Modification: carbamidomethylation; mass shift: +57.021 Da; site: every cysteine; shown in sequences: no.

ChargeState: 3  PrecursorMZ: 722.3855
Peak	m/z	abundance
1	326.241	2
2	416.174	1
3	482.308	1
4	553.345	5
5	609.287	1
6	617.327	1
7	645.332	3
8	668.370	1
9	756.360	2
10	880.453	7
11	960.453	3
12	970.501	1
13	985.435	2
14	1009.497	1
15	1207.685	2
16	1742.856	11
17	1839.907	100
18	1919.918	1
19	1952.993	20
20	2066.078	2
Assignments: y4 (482.308); y5 +A (553.345); y6 +D (668.370); y8 +PD (880.453); y9 +E (1009.497); y15 (1742.856); y16 +P (1839.907); y17 +L (1952.993); y18 +L (2066.078); b3 +VLL (326.241); PDDAPI internal (609.287); PPEALH internal (645.332)
Candidate peptides:
#1 VLLPPEALHWEPDDAPIPR 99%
Elemental formula: C101H153N25O28; Monoisotopic mass: 2164.1317 Da; Error: +1.4 ppm; Share of listed intensity explained: 92%; Bond coverage: 9 of 18; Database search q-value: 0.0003; Protein: Stabilin-1 (STAB1, Q9NY15); Position in protein: 1707-1725; Taxon: Homo sapiens; Measured neutral mass: 2164.135 Da; Stretches of unproven order: P5-W10, P12-D13, P16-R19

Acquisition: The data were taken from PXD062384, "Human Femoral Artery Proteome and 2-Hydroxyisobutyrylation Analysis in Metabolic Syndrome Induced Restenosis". In terms of species, the sample is from Homo sapiens. Protein cleavage by trypsin. The instrument in this experiment was timsTOF Pro. These are deconvoluted peaks, so an ion of higher charge, the precursor included, can appear at its 1+ m/z.